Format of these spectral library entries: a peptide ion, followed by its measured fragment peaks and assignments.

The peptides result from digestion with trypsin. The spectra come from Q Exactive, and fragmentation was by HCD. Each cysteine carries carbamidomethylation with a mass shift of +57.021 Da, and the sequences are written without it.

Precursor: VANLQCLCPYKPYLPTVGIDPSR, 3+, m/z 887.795
186.088 7 internal AN
199.109 5 internal PT
200.140 10 internal NL-28
213.088 5 internal DP
228.135 10 internal NL
233.129 17 internal PY-28
242.151 5 internal LQ
248.162 4
261.124 22 internal PY
271.141 8
274.122 5 internal CL
280.112 5
285.157 33 b3
292.168 7 internal YK
299.171 8 internal ANL
342.131 7
356.194 9 internal NLQ
359.205 100 y3
365.130 7
370.247 10 a4
374.210 11 internal PYL
389.220 25 internal PYK
398.240 8 b4
402.183 5 internal LQC
410.204 5
413.168 5
421.156 9 internal CPY
442.280 10
471.260 19 y9^2
474.229 6 y4
502.308 8
509.273 5 b5-17
526.298 6 b5
549.251 14
583.306 6 internal PTVGID
587.321 5 y5
606.275 13
612.276 5
644.338 29 y6
649.332 6 y12-17^2
658.323 6
666.277 5
669.306 5 b6-17
683.302 7
721.902 8 y13^2
735.318 5
743.407 18 y7
762.422 24 internal PYKPYL
765.357 5
782.378 13 b7-17
792.340 29
831.468 5
844.460 14 y8
845.451 6
851.967 7 y15^2
852.472 8 y15^2 13C
853.398 7
854.423 4
874.411 4
879.371 37
901.419 4
922.451 11
923.477 15
931.981 7 y16^2
932.482 9 y16^2 13C
941.510 95 y9
959.445 5 b8
960.516 12
988.499 5
992.458 34
1049.481 5
1054.593 12 y10
1058.544 5
1068.542 13 y18^2
1073.500 4
1088.563 12
1105.543 5
1115.579 5
1123.570 4 y19-18^2
1124.064 11 y19-17^2
1132.563 14 y19^2
1144.524 5
1162.545 15
1172.590 7
1189.125 4 y20^2
1201.623 5
1202.584 4
1217.648 6 y11
1219.586 27
1262.594 7
1273.633 5
1274.638 6
1314.708 71 y12
1329.687 5
1330.631 9 b11-17
1347.641 6 b11
1349.640 4
1466.680 6
1702.953 8
1703.912 10
Estimated confidence: 90%

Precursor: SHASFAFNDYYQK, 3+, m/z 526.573
110.072 13 immonium H
120.073 8
120.081 100 immonium F
129.066 6
129.103 32 y1-18
130.087 19 y1-17
136.076 70 immonium Y
147.114 34 y1
157.134 5
159.077 14
159.114 14
169.098 5
169.134 8
173.092 5
173.129 13
175.121 10
183.066 8
183.114 7
185.166 6
186.087 5
187.073 11
187.109 5
187.145 5
191.118 4
193.098 13
197.129 18
200.105 5
201.124 12
207.114 7
214.156 9
215.139 7
216.098 6
221.093 7
225.099 14 b2
226.121 9
228.135 5
230.077 8
235.144 24
240.135 6
242.152 6
242.187 5
244.166 15
251.103 6
257.162 8 y2-18
258.110 10
258.145 13 y2-17
260.197 17
263.139 10
275.173 13 y2
285.162 4
287.673 4
292.131 9 b6-18^2
296.136 10 b3
300.012 5
300.154 6
331.128 9
336.187 6
365.157 5 b4-18
371.194 5
383.165 9 b4
384.737 7
393.142 8 internal NDY
438.236 15 y3
449.252 11
450.237 6
467.264 6
473.248 22
475.738 5
481.923 4
484.229 5
495.195 7
512.227 18 b5-18
517.302 28
530.242 13 b5
538.303 10
572.343 9
573.278 9 a6
580.325 10
583.265 6 b6-18
586.267 7
601.281 44 b6
630.387 11
677.329 17
678.317 7
683.185 6
687.383 16
695.374 6
717.418 14
731.409 8
790.411 18
800.460 8
811.354 7
813.375 13
818.466 16
821.459 11
830.370 13 y6
835.160 7
853.445 8
858.474 6
875.483 19
Estimated confidence: 99%

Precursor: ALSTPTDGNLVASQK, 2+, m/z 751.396
109.029 4
115.087 48
116.071 4
117.066 9
120.081 4
129.103 42 y1-18
130.051 5
130.087 7 y1-17
133.044 4
136.076 20
141.066 4
143.072 4
143.082 48
145.061 14
147.114 11 y1
157.098 5
157.134 79 a2
161.093 9 internal ST-28
171.077 26 internal ST-18
171.113 7 internal VA
173.464 3
181.098 6 internal TP-18
183.066 14
185.093 6
185.113 5
185.129 74 b2
187.071 7
189.087 8 internal ST
199.108 15 internal TP
203.104 5
204.135 10
216.098 6 internal SQ
227.103 9
240.135 8
254.151 32 b3-18
256.093 6 internal TDG-18
257.100 4
257.162 5 y2-18
258.146 7 y2-17
269.125 6
272.161 15 b3
274.103 16 internal TDG
275.172 5 y2
284.160 4
294.147 3
310.177 10
312.157 5
314.136 8 internal PTD
314.183 4
315.166 6
324.099 6
326.099 4
337.188 12
355.199 38 b4-18
362.205 23 y3
374.171 6
403.232 6
415.229 3 y4-18
433.242 35 y4
485.195 3
532.311 19 y5
556.294 8 y11-18^2
565.299 61 y11^2
570.291 4
598.286 5 internal PTDGNL
606.817 9 y12-18^2
615.822 12 y12^2
641.325 10
645.396 8 y6
650.330 4 y13-18^2
660.321 17
662.315 21
697.346 10
754.852 5
756.370 4
768.386 6
808.388 6
816.460 22 y8
831.365 4
835.367 6
835.867 13
836.354 4
917.400 16
931.491 21 y9
1010.929 5
1032.533 18 y10
1033.518 12
1034.481 16
1035.484 21
1043.519 5
1053.948 6
1111.579 7 y11-18
1112.567 4 y11-17
1129.591 100 y11
1163.580 4
1230.607 7
1231.642 6
1317.657 11
1318.677 8
1509.680 4
Estimated confidence: 99%

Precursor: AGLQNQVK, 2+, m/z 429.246
61.598 4
71.036 4
72.081 13 immonium V
73.047 6
81.261 5
84.044 8 immonium Q-17
84.081 18 immonium K-17
86.096 100 immonium L/I
91.057 6
98.979 6
98.984 46
101.071 17 a2
117.066 5
120.080 6
129.066 12 b2
129.102 13 y1-18
130.086 12 y1-17
132.223 5
143.118 21
147.113 22 y1
167.056 6
208.764 4
208.953 26
238.394 5
242.150 12 b3
243.110 7 internal QN
246.181 7 y2
258.579 5
272.171 6
299.616 7
308.621 5
313.317 5
354.141 6
359.028 14
380.115 5
488.282 13 y4
616.339 16 y5
633.683 5
713.319 6
814.701 5
Estimated confidence: 99%